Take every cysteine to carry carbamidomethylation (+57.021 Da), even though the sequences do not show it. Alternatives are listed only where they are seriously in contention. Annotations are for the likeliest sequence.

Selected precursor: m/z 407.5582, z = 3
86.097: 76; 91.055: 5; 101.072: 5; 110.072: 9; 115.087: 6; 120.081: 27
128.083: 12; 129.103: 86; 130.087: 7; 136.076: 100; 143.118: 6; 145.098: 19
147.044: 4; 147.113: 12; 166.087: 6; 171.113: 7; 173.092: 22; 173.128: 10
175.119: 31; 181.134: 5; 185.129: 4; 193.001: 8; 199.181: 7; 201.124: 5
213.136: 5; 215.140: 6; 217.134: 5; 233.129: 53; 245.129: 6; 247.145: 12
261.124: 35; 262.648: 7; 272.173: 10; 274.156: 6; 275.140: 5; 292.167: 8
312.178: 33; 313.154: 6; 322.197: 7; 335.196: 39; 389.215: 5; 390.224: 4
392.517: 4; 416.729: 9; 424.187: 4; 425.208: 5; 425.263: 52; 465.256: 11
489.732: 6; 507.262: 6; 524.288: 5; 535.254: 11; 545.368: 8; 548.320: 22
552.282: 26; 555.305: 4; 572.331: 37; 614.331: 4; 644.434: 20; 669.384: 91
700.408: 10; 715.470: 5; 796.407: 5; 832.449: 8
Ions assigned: {"immonium L/I": 86.10, "immonium H": 110.07, "immonium F": 120.08, "immonium Y": 136.08, "y1": 175.12, "y3^2": 213.14, "internal-PF-CO": 217.13, "internal-YP-CO": 233.13, "internal-PF": 245.13, "internal-YP": 261.12, "b2-H2O": 274.16, "b2-NH3": 275.14, "b2": 292.17, "y2": 312.18, "y5^2": 335.20, "b3": 389.22, "y6^2": 416.73, "internal-YPY": 424.19, "y3": 425.26, "y7^2": 465.26, "a4": 524.29, "b4-NH3": 535.25, "b4": 552.28, "y4-NH3": 555.31, "y4": 572.33, "y5": 669.38, "b6": 796.41, "y6": 832.45}
Candidate sequences:
1. KYPYPFIHR 0.99
PTMs: none
Theoretical neutral mass: 1219.6502 Da
Matched intensity: 65%
Bond coverage: 7 of 8
Measured neutral mass: 1219.653 Da

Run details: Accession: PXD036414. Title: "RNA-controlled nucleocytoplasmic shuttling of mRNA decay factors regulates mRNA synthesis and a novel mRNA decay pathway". Sample organism: Saccharomyces cerevisiae. FLAG-tagged Xrn1 interactome affinity purified from yeast, separated by SDS-PAGE, in-gel trypsin digestion, LC-MS/MS on Q Exactive. The digest was prepared with trypsin. Instrument: Q Exactive (fragmentation by HCD).